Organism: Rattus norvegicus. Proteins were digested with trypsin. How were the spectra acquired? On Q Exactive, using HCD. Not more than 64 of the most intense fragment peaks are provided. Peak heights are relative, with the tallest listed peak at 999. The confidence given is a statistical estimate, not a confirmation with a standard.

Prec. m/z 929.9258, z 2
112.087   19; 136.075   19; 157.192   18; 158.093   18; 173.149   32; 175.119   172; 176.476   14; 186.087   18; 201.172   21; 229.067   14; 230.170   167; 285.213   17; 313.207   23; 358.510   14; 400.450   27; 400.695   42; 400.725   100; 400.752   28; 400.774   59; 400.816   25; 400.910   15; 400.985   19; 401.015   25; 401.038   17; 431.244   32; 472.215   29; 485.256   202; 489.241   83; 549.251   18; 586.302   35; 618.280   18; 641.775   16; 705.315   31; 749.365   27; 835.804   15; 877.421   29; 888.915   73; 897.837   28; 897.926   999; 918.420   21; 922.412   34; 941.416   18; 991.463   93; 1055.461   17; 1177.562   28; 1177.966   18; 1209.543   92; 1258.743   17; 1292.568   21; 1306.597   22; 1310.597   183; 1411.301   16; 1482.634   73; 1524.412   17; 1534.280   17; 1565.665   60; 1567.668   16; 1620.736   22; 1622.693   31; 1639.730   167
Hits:
* [TMT6plex]-M[Oxidation]GDTYQNVSENAER (high)
Modified residues: a TMT 6/10/11-plex tag on the N-terminus and oxidation on M1 | Molecular formula: C72[13C]4H120N21[15N]O30S | Calculated monoisotopic mass: 1857.8366 Da | Share of listed intensity explained: 69% | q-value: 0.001 | Protein's organism: Rattus norvegicus | Order not fixed by the main ion series: G2-D3, Y5-Q6, N11-E13
Peak assignments: 175.119 is y1, 489.241 is y4, 618.280 is y5, 705.315 is y6, 918.420 is y8, 1209.543 is y10, 1310.597 is y11, 1482.634 is y13, 549.251 is b3, 941.416 is b6, 1055.461 is b7, 158.093 is y1-NH3, 472.215 is y4-NH3, 1292.568 is y11-H2O, 485.256 is b3-CH4SO, 586.302 is b4-CH4SO, 749.365 is b5-CH4SO, 877.421 is b6-CH4SO, 991.463 is b7-CH4SO, 1177.562 is b9-CH4SO, 1306.597 is b10-CH4SO, 897.926 is precursor-CH4SO++, 112.087 is R-NH3 immonium, 136.075 is Y immonium, 230.170 is intact tag